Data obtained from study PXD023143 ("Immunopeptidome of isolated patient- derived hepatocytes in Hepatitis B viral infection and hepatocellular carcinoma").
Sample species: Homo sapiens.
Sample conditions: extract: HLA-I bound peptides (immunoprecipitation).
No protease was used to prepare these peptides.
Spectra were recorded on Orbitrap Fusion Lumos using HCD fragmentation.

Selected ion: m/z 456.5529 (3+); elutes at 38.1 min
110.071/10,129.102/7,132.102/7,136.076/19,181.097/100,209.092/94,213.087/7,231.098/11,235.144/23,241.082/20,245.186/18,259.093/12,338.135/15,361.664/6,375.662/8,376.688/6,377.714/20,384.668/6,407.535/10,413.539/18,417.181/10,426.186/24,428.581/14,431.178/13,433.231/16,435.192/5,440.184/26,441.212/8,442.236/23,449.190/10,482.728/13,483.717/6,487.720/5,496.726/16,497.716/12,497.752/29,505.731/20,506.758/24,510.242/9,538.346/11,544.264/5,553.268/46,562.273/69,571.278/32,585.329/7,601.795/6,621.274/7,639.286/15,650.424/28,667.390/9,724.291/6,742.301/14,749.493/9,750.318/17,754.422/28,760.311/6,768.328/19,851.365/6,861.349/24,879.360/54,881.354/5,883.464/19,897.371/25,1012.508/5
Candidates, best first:
1. EPEEESERHIL | 99%
PTMs: none
Chemical formula: C57H90N16O23
Intensity explained: 39%
Cleavages seen: 9 of 10
Species: Homo sapiens
Measured neutral mass: 1366.637 Da
Order not fixed by the main ion series: R8-H9
Peak labels: 110.071 immonium H, 132.102 y1, 209.092 b2-H2O, 245.186 y2, 338.135 b3-H2O, 377.714 y6(2+), 413.539 y10(3+), 433.231 y7-H2O(2+), 442.236 y7(2+), 497.752 y8-H2O(2+), 506.758 y8(2+), 510.242 internal SERH, 538.346 y4, 562.273 y9-H2O(2+), 571.278 y9(2+), 667.390 y5, 754.422 y6, 883.464 y7, 1012.508 y8